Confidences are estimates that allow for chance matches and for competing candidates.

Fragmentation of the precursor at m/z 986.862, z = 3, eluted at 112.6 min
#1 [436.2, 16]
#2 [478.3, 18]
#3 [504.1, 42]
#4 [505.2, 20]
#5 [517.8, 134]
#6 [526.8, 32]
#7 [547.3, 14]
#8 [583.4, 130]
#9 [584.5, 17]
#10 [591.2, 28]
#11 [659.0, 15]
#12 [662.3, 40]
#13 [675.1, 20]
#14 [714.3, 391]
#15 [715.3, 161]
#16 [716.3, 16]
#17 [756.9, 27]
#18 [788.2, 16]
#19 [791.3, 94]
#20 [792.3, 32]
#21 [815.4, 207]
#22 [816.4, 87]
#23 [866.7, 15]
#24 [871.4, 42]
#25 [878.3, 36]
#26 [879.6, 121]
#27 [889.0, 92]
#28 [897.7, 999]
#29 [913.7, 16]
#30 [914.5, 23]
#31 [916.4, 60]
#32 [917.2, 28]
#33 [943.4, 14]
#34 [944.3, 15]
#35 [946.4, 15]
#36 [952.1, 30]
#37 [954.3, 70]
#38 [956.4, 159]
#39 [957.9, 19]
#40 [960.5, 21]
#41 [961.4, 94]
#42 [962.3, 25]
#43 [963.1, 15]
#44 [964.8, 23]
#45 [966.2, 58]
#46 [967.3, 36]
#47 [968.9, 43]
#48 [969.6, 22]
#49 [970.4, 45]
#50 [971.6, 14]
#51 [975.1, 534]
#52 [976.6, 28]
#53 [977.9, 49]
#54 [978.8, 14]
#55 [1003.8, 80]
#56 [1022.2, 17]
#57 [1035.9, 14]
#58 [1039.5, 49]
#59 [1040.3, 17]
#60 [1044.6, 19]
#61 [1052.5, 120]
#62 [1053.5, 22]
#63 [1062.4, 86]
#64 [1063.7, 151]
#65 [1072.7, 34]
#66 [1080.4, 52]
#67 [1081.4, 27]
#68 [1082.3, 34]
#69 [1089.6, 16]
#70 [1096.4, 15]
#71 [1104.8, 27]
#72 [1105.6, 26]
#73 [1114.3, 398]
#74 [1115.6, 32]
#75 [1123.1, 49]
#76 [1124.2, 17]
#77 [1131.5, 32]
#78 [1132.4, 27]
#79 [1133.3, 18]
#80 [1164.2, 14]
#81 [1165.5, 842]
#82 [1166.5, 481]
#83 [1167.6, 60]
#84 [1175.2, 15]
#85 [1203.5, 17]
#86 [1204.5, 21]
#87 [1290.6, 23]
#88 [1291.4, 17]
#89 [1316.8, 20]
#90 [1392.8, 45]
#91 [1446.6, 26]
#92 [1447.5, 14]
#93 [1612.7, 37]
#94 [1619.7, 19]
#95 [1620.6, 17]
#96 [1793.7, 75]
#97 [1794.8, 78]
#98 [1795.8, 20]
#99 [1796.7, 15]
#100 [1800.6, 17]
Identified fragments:
504.1 y4
714.3 y6
815.4 y7
916.4 y8
756.9 y14^2
1793.7 y17
897.7 y17^2
675.1 b4
1052.5 b7
1165.5 b8
583.4 b8^2
1446.6 b11
1072.7 b18^2
1123.1 b19^2
1392.8 b24^2
791.3 y15-H2O^2
871.4 b6-H2O
517.8 b7-H2O^2
969.6 b16-H2O^2
1063.7 b18-H2O^2
889.0 y17-NH3^2 or y17-H2O^2
715.3 y6 isotope
816.4 y7 isotope
917.2 y8 isotope
1053.5 b7 isotope
1166.5 b8 isotope
1447.5 b11 isotope
1794.8 y17 isotope
Best candidate: [TMT6plex]-EGMQLTYLPPSPVLAESTTPITDIR
Estimated probability: 99%
Modified residues: a TMT 6/10/11-plex tag on the N-terminus; Bond coverage: 9 of 24; Protein: Nardilysin (Nrdc, Q8BHG1); Location: 1121-1145; Taxon: Mus musculus; Measured neutral mass: 2957.564 Da

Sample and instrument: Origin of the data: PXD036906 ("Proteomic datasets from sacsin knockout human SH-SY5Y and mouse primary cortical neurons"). Origin (species): Mus musculus. The proteins had been digested by trypsin. Precursors were fragmented using CID. Fragment m/z values are accurate only to about 0.5.